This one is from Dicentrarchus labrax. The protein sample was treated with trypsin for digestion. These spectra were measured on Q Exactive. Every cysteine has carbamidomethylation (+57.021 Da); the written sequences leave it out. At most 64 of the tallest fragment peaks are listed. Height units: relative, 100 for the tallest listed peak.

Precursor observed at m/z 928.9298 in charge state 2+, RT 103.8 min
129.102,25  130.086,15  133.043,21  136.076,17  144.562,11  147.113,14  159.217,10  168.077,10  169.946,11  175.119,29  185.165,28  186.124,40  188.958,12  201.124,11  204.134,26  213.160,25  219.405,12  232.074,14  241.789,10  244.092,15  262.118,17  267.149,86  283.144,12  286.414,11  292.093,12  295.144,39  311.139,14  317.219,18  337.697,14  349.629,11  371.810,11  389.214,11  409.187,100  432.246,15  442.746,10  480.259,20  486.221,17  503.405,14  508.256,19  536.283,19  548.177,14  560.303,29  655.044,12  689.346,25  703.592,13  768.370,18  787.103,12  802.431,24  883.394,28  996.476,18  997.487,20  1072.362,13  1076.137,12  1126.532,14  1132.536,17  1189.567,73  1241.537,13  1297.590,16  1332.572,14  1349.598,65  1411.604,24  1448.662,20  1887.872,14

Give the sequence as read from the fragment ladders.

Precursor at m/z 928.9298 and 2+, hence neutral mass 1855.845 Da.

Beginning at water plus a proton (19.018), read the y ions from the C-terminus:
y1 147.113: +128.095 = K
y2 204.134: +57.021 = G
y3 317.219: +113.085 = L/I
y4 432.246: +115.027 = D
y5 560.303: +128.057 = Q
y6 689.346: +129.043 = E
y7 802.431: +113.085 = L/I
y ion 1189.567: +387.136 = an unread stretch
y ion 1349.598: +160.031 = C(+57.02)
y ion 1448.662: +99.064 = V
How far from the last y ion to MH+? 408.19 = an unread stretch

Take a proton (1.007) as the start and read the b series from the N-terminus:
b2 295.144: +294.137 = possibly F + F
b3 409.187: +114.043 = N
b4 508.256: +99.069 = V

Reading, N- to C-terminus: <294.137>NVC<387.136>LEQDLGK (unresolved stretches are given as masses). Leu and Ile weigh the same, so both are written L.

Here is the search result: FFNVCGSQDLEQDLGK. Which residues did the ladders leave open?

294.137 Da is FF, whose residues add up to 294.137.
387.136 Da is GSQD, whose residues add up to 387.139.
Calculated mass 1855.841 Da; observed 1855.845 Da.

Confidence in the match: high
Fragment matches:
mz,ion
147.113,y1+
204.134,y2+
317.219,y3+
432.246,y4+
560.303,y5+
689.346,y6+
802.431,y7+
1189.567,y11+
1349.598,y12+
1448.662,y13+
295.144,b2+
409.187,b3+
508.256,b4+
129.102,y1-H2O+
130.086,y1-NH3+
186.124,y2-H2O+
1332.572,y12-NH3+
267.149,a2+
480.259,a4+
244.092,int QD
262.118,int FN
486.221,int QDLE
133.043,C(cam) immonium